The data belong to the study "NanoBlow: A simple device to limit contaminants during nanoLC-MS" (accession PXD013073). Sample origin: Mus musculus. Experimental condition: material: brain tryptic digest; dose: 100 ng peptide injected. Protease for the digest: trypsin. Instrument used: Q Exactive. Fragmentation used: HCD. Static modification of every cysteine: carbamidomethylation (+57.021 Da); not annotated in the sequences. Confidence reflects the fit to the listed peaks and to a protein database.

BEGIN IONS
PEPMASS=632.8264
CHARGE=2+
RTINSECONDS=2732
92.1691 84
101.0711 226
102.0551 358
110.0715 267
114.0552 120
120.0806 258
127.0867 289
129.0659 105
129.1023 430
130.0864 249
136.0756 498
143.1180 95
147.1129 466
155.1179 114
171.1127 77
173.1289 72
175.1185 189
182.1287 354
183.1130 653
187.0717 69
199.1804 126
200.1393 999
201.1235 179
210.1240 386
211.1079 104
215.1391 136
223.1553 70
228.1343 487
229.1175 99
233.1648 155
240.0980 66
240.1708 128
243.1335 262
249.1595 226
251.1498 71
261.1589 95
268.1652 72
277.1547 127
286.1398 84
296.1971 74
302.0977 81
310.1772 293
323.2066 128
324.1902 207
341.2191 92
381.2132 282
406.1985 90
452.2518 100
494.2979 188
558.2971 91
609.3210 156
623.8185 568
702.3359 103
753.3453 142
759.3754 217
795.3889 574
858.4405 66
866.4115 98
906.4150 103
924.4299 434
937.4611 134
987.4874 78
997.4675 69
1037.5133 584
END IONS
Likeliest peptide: QVLEGEDIAYK
Confidence: almost certain, 99%
Also possible: none found
Mods: none
Chemical formula: C56H89N13O20
Precursor error: +2.8 ppm
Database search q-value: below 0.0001
From protein: Lamin-B2 (Lmnb2, P21619)
Protein's organism: Mus musculus
Order not shown by the fragments: Q1-V2, G5-E6
Peaks accounted for:
200.1393: a2
1037.5133: y9
795.3889: y7
623.8185: p-H2O++
136.0756: Imm-Y
228.1343: b2
147.1129: y1
924.4299: y8
129.1023: y1-H2O
210.1240: b2-H2O
102.0551: Imm-E
310.1772: y2
381.2132: y3
243.1335: internal-LE
130.0864: y1-NH3
101.0711: a1
324.1902: b3-NH3
494.2979: y4
201.1235: internal-DI-CO
609.3210: y5
753.3453: b7-H2O
215.1391: internal-LE-CO
937.4611: b9-H2O
323.2066: b3-H2O
211.1079: b2-NH3
906.4150: y8-H2O
452.2518: b4-H2O
229.1175: internal-DI
341.2191: b3
302.0977: internal-GED
187.0717: internal-EG